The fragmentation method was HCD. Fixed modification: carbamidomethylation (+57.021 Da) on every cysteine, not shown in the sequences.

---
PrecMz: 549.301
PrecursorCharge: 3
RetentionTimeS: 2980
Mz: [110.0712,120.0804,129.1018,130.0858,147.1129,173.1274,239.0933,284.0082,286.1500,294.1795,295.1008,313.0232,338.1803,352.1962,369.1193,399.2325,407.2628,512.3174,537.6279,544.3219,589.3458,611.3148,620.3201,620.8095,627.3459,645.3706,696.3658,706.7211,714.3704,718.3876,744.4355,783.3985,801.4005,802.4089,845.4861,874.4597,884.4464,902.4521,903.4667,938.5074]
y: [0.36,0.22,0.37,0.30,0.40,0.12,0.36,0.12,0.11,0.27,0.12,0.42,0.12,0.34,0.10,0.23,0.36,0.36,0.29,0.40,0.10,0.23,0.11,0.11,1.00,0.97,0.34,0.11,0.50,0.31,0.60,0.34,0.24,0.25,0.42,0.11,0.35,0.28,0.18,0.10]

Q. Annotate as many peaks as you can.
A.
147.1129 → y1
294.1795 → y2
407.2628 → y3
544.3219 → y4
645.3706 → y5
744.4355 → y6
845.4861 → y7
512.3174 → b4
627.3459 → b5
714.3704 → b6
801.4005 → b7
902.4521 → b8
620.3201 → b11(2+)
129.1018 → y1-18
130.0858 → y1-17
696.3658 → b6-18
783.3985 → b7-18
884.4464 → b8-18
611.3148 → b11-18(2+)
338.1803 → internal VTH
352.1962 → internal THL
110.0712 → H immonium
120.0804 → F immonium
802.4089 → b7 isotope

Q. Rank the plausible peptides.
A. [+42.0106]-DKLLDSSTVTHLFK, 90%

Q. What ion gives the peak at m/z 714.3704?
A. Ion: b6. m/z: 714.3704. Corresponds to the first 6 residues (DKLLDS), charge 1+.

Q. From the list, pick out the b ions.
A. b4, b5, b6, b7, b8 and b11.